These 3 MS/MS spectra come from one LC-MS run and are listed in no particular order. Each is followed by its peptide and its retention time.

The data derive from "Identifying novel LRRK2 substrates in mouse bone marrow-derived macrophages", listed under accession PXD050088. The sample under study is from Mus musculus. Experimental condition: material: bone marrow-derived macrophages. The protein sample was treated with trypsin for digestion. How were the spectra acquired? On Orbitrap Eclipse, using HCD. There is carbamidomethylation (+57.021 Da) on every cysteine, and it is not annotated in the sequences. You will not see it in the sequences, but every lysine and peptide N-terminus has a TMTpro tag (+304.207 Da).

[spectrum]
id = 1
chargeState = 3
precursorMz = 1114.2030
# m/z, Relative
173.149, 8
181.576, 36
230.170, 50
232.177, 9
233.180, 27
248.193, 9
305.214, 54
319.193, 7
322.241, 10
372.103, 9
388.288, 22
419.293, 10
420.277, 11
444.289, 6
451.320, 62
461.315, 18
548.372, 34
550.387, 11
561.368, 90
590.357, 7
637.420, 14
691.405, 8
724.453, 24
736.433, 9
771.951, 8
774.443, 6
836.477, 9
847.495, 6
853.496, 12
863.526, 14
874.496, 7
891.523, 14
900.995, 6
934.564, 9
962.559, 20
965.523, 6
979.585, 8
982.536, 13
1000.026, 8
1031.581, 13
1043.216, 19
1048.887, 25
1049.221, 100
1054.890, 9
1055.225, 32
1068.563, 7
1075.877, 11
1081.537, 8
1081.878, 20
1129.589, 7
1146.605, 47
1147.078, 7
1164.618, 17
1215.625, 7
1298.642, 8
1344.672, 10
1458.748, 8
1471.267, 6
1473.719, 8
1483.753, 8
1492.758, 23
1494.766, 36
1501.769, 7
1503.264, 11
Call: RETTVAS(ph)DS(ph)EEEAGKEESSVK
Assignment confidence: 0.99
Interpreted peaks: [(305.214, "cleaved tag"), (451.320, "y1"), (461.315, "b1"), (550.387, "y2"), (561.368, "int AGK"), (590.357, "b2"), (637.420, "y3"), (691.405, "b3"), (724.453, "y4"), (736.433, "y8^2"), (771.951, "y9^2"), (774.443, "b4-H2O"), (836.477, "y10^2"), (853.496, "y5"), (863.526, "a5"), (874.496, "b5-NH3"), (891.523, "b5"), (900.995, "y11^2"), (934.564, "a6"), (962.559, "b6"), (965.523, "y12^2"), (982.536, "y6"), (1000.026, "y13-H3PO4^2"), (1031.581, "b7-H3PO4"), (1081.537, "prec-H3PO4^3"), (1081.878, "prec-H3PO4^3 isotope"), (1146.605, "b8-H3PO4")]
Recorded at 58.1 min

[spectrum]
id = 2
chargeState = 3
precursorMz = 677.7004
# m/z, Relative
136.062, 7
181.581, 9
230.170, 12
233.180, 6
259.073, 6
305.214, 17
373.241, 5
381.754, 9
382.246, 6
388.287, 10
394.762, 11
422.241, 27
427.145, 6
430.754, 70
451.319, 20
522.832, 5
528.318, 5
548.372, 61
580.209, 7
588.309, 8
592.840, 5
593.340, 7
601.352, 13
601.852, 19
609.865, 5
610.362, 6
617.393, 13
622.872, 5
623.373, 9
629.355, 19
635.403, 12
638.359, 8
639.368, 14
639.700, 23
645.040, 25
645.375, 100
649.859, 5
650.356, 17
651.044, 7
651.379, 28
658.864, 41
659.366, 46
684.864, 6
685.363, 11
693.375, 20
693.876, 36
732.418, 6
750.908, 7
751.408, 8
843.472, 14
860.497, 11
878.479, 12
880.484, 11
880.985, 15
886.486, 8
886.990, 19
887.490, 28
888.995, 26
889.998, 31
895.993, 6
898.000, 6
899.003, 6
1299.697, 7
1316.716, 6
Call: RRAGDVLEDS(ph)PK
Assignment confidence: 0.99
Interpreted peaks: [(305.214, "cleaved tag"), (373.241, "b4^2"), (422.241, "b5-NH3^2"), (430.754, "b5^2"), (451.319, "y1"), (528.318, "b7-NH3^2"), (548.372, "y2"), (592.840, "b8-NH3^2"), (593.340, "b8-NH3^2 isotope"), (601.352, "b8^2"), (601.852, "b8^2 isotope"), (617.393, "y3-H3PO4"), (645.040, "prec-H3PO4^3"), (649.859, "b9-H2O^2"), (650.356, "b9-NH3^2"), (658.864, "b9^2"), (659.366, "b9^2 isotope"), (693.375, "b10-H3PO4^2"), (732.418, "y4-H3PO4"), (843.472, "b5-NH3"), (860.497, "b5"), (1299.697, "b9-NH3"), (1316.716, "b9")]
Recorded at 43.3 min

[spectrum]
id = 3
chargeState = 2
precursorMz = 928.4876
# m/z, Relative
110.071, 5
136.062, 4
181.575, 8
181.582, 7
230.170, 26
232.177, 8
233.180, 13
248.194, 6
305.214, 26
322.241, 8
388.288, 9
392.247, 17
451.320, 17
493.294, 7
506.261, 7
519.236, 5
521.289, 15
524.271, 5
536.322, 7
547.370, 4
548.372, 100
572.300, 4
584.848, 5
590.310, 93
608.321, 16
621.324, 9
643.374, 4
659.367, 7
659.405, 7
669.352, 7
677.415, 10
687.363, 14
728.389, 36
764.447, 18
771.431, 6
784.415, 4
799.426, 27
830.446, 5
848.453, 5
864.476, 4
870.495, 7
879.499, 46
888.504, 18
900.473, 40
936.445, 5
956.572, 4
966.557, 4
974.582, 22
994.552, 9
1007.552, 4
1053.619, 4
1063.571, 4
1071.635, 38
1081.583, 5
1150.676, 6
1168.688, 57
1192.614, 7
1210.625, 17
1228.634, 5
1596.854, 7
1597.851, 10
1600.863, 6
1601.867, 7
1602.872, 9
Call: SES(ph)PPPLSEPK
Assignment confidence: 0.99
Interpreted peaks: [(305.214, "cleaved tag"), (392.247, "b1"), (451.320, "y1"), (493.294, "a2"), (521.289, "b2"), (524.271, "int PPLSE"), (536.322, "y7^2"), (548.372, "y2"), (584.848, "y8^2"), (590.310, "b3-H3PO4"), (621.324, "int PPPLSE"), (659.405, "y3-H2O"), (677.415, "y3"), (687.363, "b4-H3PO4"), (764.447, "y4"), (784.415, "b5-H3PO4"), (879.499, "prec-H3PO4^2"), (956.572, "y6-H2O"), (974.582, "y6"), (994.552, "b7-H3PO4"), (1053.619, "y7-H2O"), (1071.635, "y7"), (1081.583, "b8-H3PO4"), (1150.676, "y8-H2O"), (1168.688, "y8"), (1210.625, "b9-H3PO4")]
Recorded at 71.0 min